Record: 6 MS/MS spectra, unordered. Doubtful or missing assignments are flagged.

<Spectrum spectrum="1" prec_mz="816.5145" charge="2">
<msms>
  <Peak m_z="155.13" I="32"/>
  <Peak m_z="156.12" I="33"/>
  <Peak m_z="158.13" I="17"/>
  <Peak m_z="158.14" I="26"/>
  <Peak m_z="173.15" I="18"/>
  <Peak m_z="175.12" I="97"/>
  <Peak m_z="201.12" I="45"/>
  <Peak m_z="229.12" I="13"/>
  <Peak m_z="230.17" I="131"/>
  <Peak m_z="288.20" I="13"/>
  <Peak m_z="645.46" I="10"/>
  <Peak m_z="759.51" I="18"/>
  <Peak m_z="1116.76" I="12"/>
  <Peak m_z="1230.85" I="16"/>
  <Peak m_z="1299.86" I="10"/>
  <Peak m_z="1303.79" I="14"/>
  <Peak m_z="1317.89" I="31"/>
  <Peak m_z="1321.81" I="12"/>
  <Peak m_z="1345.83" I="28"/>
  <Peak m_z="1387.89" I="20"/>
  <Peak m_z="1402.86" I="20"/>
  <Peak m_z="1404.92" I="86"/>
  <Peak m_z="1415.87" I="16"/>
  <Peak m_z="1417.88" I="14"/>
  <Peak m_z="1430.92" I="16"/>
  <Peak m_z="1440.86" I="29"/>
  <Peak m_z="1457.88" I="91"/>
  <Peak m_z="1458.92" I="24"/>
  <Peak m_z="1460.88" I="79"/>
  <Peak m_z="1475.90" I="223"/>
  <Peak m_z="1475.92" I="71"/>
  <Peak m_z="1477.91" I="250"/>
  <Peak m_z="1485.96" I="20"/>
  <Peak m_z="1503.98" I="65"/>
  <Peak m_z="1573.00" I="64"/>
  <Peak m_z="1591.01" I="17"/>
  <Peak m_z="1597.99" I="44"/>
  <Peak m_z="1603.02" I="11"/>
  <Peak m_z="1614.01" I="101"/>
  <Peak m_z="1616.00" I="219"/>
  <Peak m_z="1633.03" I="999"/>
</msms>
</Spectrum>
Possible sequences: {"EVSSLK(+229.16)NK(+229.16)LR": "90%"}
Modified residues: a TMT 6/10/11-plex tag on K6 and a TMT 6/10/11-plex tag on K8
Monoisotopic mass: 1631.0136 Da
Marked peaks:
- 175.12: y1
- 201.12: a2
- 229.12: b2
- 230.17: tag ion
- 288.20: y2
- 645.46: y3
- 759.51: y4
- 1116.76: y5
- 1299.86: y7-NH3
- 1485.96: y9-NH3

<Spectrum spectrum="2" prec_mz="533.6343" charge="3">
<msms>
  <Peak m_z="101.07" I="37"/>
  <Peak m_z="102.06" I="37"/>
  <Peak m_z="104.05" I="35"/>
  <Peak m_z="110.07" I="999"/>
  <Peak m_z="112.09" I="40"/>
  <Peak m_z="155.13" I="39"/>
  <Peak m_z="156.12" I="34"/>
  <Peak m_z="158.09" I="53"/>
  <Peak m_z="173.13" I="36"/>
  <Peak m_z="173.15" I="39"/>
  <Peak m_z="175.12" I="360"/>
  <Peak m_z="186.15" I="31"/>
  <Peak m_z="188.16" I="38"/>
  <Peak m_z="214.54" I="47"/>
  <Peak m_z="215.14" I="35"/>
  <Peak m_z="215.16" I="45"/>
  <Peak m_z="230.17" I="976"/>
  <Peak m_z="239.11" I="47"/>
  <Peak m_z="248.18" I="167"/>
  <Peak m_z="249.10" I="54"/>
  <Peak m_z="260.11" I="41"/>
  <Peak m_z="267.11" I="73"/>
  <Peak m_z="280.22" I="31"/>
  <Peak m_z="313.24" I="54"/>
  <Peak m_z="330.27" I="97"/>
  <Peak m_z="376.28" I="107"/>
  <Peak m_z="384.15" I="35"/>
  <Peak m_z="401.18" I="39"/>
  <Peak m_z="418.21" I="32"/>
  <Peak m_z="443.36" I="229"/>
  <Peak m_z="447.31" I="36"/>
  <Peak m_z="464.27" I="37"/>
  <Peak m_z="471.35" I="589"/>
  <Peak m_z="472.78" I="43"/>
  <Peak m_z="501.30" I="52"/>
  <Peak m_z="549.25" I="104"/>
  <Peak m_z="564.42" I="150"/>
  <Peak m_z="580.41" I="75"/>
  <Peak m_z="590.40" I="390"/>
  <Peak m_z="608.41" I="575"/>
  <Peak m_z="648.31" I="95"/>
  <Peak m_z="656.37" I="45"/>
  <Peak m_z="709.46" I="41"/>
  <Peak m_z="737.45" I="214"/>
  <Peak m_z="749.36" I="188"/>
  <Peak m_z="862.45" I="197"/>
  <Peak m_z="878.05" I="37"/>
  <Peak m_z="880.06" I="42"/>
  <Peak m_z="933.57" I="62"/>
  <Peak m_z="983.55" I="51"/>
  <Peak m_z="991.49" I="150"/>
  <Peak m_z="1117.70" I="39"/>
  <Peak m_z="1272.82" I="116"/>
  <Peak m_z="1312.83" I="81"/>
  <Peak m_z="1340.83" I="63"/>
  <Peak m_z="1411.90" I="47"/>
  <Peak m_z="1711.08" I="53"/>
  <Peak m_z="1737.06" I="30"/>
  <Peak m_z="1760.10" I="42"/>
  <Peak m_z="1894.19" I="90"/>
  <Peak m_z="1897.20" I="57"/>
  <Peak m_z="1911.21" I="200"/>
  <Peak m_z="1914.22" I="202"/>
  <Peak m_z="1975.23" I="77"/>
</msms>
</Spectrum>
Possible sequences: {"K(+229.16)LHELTVMQDR": "98%"}
Modified residues: a TMT 6/10/11-plex tag on K1
Monoisotopic mass: 1597.8813 Da
Marked peaks:
- 101.07: immonium Q
- 102.06: immonium E
- 104.05: immonium M
- 110.07: immonium H
- 112.09: immonium R-NH3
- 158.09: y1-NH3
- 175.12: y1
- 215.14: internal-LT
- 230.17: tag ion
- 239.11: internal-HE-CO
- 249.10: internal-HE-H2O
- 260.11: internal-MQ
- 267.11: internal-HE
- 330.27: a1
- 401.18: y3-NH3
- 418.21: y3
- 443.36: a2
- 471.35: b2
- 549.25: y4
- 580.41: a3
- 590.40: b3-H2O
- 608.41: b3
- 648.31: y5
- 709.46: a4
- 737.45: b4
- 749.36: y6
- 862.45: y7
- 933.57: b6-H2O
- 991.49: y8

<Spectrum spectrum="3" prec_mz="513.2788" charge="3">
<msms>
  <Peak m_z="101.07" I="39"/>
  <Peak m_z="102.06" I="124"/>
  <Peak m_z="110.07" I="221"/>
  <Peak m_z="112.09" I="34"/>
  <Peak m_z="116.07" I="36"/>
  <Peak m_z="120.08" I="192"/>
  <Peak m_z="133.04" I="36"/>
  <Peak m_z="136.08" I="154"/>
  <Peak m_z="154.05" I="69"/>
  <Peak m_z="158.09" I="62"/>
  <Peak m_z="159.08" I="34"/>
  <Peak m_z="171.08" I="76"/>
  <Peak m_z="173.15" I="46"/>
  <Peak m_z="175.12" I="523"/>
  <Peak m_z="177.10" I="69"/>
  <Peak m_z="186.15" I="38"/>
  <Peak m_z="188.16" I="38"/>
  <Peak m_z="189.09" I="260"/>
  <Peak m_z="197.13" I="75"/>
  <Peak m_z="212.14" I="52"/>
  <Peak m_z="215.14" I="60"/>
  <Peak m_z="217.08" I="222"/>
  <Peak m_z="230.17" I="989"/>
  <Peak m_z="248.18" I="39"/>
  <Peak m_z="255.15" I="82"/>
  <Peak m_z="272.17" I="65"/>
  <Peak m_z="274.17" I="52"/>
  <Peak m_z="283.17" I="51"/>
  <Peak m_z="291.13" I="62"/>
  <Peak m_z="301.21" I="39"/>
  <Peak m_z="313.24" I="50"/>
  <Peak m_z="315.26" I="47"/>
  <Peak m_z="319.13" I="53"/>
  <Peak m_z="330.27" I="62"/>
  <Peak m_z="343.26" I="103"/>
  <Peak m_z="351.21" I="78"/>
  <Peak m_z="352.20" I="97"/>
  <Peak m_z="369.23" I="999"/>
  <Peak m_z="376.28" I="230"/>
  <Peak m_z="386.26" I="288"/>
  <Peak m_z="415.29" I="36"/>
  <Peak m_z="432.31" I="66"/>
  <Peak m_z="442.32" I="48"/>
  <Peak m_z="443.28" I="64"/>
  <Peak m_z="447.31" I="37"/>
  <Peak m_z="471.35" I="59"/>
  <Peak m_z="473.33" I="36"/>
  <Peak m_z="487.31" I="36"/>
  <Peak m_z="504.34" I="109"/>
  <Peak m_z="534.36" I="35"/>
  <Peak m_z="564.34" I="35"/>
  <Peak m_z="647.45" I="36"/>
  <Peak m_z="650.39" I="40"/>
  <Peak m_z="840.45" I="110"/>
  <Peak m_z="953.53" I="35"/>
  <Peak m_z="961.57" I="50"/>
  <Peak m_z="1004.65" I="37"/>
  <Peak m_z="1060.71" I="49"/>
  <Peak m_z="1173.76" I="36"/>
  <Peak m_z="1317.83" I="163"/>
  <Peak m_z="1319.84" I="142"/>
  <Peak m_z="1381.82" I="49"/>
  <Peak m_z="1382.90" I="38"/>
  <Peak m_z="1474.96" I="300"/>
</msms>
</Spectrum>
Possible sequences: {"SEIK(+229.16)GFYDPPR": "30%"}
Marked peaks:
- 102.06: immonium E
- 112.09: immonium R-NH3
- 120.08: immonium F
- 136.08: immonium Y
- 158.09: y1-NH3
- 175.12: y1
- 189.09: a2
- 217.08: b2
- 230.17: tag ion
- 255.15: y2-NH3
- 272.17: y2
- 351.21: y3-H2O
- 352.20: y3-NH3
- 369.23: y3

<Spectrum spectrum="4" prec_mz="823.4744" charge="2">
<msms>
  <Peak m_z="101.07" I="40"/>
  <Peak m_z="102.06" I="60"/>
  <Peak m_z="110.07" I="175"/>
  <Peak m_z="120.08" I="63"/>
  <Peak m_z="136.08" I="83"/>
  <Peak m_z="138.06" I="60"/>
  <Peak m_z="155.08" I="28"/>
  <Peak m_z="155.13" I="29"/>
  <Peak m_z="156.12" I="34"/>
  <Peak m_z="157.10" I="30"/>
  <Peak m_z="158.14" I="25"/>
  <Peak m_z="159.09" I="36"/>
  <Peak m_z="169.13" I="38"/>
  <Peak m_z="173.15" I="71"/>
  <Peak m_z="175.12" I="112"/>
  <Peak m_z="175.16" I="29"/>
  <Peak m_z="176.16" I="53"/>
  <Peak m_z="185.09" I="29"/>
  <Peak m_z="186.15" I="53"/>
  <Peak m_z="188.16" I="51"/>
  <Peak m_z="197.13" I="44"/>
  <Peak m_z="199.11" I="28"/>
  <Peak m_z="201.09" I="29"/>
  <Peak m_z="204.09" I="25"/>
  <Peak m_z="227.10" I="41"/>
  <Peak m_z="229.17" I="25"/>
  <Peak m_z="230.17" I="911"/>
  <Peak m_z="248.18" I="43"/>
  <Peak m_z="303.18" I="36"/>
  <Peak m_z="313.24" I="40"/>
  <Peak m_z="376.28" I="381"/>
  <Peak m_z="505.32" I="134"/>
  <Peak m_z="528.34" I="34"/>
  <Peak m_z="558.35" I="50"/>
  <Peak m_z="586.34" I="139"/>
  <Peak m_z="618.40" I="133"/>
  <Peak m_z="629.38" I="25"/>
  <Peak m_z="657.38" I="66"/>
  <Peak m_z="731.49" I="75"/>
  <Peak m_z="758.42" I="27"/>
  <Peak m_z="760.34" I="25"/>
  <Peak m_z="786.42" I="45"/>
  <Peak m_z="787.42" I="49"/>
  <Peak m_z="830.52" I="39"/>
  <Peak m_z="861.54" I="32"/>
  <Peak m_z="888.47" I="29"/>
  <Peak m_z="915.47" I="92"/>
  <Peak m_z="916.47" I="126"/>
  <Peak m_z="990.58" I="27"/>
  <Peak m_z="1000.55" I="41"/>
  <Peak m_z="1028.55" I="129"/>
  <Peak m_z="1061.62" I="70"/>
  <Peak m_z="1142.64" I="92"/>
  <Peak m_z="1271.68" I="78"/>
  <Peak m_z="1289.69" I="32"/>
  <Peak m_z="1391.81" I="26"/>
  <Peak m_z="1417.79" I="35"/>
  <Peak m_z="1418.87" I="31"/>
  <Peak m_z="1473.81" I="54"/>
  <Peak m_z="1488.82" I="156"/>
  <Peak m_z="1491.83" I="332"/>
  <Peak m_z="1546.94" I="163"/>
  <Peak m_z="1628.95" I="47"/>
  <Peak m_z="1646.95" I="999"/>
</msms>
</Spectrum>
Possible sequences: {"(+229.16)-GAK(+100.02)AEEILEK(+229.16)": "85%"}
Modified residues: a TMT 6/10/11-plex tag on the N-terminus, succinylation on K3 and a TMT 6/10/11-plex tag on K10
Monoisotopic mass: 1644.9340 Da
Marked peaks:
- 102.06: immonium E
- 230.17: tag ion
- 376.28: y1
- 505.32: y2
- 558.35: a3
- 586.34: b3
- 618.40: y3
- 629.38: a4
- 657.38: b4
- 731.49: y4
- 758.42: a5
- 786.42: b5
- 915.47: b6
- 1000.55: a7
- 1028.55: b7

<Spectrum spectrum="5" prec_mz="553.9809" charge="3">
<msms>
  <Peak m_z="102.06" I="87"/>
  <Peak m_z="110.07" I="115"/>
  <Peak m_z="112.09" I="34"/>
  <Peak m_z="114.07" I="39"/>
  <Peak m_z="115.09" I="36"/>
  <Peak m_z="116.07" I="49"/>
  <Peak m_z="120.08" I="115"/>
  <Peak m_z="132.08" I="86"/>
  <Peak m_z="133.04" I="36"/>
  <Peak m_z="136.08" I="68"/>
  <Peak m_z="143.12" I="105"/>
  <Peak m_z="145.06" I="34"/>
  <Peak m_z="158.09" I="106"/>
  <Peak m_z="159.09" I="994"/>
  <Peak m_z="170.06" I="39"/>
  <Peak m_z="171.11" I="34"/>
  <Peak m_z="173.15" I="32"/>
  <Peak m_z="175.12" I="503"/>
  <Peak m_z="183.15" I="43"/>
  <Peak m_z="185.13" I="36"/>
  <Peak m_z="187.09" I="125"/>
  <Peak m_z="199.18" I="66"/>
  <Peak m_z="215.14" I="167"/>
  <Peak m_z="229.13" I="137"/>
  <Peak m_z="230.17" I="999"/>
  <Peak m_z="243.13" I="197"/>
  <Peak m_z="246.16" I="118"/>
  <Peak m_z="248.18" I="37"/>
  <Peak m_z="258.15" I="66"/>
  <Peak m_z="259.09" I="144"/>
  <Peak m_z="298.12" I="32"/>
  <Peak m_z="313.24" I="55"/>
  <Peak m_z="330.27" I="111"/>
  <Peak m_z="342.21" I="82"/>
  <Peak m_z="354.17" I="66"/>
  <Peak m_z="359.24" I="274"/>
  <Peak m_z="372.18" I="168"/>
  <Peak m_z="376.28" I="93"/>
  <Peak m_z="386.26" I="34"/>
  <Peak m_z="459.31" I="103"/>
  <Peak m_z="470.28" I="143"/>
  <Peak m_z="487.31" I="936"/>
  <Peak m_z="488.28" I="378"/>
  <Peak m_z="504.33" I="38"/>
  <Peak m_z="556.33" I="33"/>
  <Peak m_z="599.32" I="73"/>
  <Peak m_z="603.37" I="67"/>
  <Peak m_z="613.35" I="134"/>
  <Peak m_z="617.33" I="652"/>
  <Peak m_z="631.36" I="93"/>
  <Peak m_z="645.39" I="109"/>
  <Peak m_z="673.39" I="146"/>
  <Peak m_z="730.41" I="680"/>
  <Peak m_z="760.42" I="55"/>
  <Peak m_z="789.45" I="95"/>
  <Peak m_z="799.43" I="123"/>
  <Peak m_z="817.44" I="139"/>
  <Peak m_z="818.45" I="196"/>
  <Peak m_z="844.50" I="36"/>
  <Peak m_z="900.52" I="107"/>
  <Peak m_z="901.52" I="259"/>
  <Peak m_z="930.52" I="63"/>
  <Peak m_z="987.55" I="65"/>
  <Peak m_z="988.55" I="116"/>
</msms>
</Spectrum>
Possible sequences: {"K(+229.16)EWSGLLEELAR": "95%"}
Modified residues: a TMT 6/10/11-plex tag on K1
Monoisotopic mass: 1658.9195 Da
Marked peaks:
- 102.06: immonium E
- 112.09: immonium R-NH3
- 143.12: internal-GL-CO
- 145.06: internal-SG
- 158.09: y1-NH3
- 159.09: immonium W
- 171.11: internal-GL
- 175.12: y1
- 185.13: internal-LA
- 215.14: internal-LE-CO
- 229.13: y2-NH3
- 230.17: tag ion
- 243.13: internal-LE
- 246.16: y2
- 258.15: internal-SGL
- 259.09: internal-EE
- 330.27: a1
- 342.21: y3-NH3
- 354.17: internal-LEE-H2O
- 359.24: y3
- 372.18: internal-LEE
- 459.31: a2
- 470.28: b2-NH3
- 487.31: b2
- 488.28: y4
- 599.32: y5-H2O
- 617.33: y5
- 645.39: a3
- 673.39: b3
- 730.41: y6
- 760.42: b4
- 789.45: a5
- 799.43: b5-H2O
- 817.44: b5
- 900.52: y8
- 930.52: b6
- 987.55: y9

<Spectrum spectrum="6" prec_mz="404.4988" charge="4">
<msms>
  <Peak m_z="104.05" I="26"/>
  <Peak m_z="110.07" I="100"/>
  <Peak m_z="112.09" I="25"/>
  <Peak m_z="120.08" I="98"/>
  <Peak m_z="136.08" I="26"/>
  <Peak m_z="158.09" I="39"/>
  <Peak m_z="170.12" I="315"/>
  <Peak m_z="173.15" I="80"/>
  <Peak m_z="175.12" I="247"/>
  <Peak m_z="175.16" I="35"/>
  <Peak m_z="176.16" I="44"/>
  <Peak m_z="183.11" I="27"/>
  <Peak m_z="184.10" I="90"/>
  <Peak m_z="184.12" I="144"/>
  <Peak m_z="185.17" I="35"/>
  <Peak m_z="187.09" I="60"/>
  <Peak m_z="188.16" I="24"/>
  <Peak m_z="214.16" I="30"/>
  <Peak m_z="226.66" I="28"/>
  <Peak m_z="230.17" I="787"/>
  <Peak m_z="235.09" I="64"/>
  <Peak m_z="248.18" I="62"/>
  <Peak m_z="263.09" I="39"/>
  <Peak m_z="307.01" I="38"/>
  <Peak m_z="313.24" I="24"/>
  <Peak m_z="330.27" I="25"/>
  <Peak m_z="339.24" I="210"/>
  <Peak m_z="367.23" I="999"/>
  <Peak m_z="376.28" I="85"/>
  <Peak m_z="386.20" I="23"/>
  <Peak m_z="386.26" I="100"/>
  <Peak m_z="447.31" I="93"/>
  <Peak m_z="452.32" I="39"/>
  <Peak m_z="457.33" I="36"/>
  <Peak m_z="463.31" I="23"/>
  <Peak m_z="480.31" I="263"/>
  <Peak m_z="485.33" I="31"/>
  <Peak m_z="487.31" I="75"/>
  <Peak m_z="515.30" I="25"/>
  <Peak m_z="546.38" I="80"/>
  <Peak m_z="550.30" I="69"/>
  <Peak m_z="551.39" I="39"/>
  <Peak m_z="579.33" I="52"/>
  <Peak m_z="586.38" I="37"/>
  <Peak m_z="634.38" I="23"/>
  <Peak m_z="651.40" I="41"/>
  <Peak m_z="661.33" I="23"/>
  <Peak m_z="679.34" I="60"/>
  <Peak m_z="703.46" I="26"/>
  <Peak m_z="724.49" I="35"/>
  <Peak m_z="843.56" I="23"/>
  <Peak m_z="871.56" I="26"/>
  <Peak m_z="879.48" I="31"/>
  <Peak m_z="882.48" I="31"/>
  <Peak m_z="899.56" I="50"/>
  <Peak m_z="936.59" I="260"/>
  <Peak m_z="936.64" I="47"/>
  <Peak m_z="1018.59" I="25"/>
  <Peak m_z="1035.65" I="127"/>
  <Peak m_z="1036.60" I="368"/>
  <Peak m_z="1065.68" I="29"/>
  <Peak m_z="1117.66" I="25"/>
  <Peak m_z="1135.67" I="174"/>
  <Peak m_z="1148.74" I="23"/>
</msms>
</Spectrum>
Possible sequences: {"(+229.16)-HIVK(+229.16)EFK(+100.02)R": "90%"}
Modified residues: a TMT 6/10/11-plex tag on the N-terminus, a TMT 6/10/11-plex tag on K4 and succinylation on K7
Monoisotopic mass: 1613.9659 Da
Marked peaks:
- 110.07: immonium H
- 112.09: immonium R-NH3
- 120.08: immonium F
- 158.09: y1-NH3
- 175.12: y1
- 184.12: b1 2+
- 230.17: tag ion
- 339.24: a1
- 367.23: b1
- 386.20: y2-NH3
- 452.32: a2
- 457.33: internal-VK(+229.16)
- 480.31: b2
- 487.31: internal-K(+229.16)E
- 550.30: y3
- 551.39: a3
- 586.38: internal-VK(+229.16)E
- 634.38: internal-K(+229.16)EF
- 661.33: y4-H2O
- 679.34: y4
- 936.64: b4
- 1018.59: y5-H2O
- 1036.60: y5
- 1065.68: b5
- 1117.66: y6-H2O
- 1135.67: y6

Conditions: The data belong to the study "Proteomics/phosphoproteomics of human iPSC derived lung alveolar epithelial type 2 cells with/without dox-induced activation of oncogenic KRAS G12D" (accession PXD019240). Sample origin: Homo sapiens. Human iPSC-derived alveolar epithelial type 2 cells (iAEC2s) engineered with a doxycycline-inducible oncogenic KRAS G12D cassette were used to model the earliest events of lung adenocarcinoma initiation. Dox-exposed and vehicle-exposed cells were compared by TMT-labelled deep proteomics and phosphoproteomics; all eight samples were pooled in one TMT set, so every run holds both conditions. The peptides result from digestion with trypsin. The mass spectrometer used for acquisition was Q Exactive HF-X. Multiply charged fragments may be listed at their singly charged m/z, since the data were charge-deconvoluted.